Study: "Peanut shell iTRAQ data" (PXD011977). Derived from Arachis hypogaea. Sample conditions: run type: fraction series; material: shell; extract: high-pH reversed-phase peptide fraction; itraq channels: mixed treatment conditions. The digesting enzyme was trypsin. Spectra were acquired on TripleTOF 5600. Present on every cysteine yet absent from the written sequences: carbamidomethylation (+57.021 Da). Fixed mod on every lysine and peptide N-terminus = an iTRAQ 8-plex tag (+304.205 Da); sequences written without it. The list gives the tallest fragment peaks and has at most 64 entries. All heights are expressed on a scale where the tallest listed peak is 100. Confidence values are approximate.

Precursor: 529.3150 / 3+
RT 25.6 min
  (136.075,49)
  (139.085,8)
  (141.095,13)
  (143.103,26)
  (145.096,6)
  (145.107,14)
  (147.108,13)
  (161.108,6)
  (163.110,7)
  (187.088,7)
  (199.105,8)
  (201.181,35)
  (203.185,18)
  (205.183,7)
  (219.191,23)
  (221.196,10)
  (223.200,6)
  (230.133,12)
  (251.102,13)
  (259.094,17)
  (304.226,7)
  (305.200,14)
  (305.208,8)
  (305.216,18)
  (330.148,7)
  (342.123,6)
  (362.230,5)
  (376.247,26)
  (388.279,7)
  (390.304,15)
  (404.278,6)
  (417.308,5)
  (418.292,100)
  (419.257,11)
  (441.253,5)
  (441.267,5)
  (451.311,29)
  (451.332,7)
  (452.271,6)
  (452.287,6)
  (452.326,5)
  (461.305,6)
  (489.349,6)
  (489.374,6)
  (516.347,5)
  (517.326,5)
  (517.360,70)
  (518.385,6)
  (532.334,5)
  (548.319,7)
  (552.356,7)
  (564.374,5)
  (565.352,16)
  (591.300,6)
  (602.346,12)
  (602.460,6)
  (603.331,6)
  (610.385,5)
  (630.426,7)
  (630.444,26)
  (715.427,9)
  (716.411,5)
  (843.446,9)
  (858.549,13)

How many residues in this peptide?
Residues: 8.

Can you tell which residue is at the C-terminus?
Lysine (K)

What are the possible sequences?
IVILDYNK (0.99)

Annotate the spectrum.
451.31: y1
565.35: y2
843.45: y4
418.29: b1
517.36: b2
630.44: b3
858.55: b5
390.30: a1
441.27: VILD internal
136.08: imm. Y
305.21: whole tag

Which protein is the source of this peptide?
Splicing factor 3B subunit (Ahy_A09g041801, A0A445BDU9), residues 86 to 93.

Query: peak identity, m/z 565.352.
At m/z 565.352: y2, corresponding to the last 2 residues (NK), charge 1+.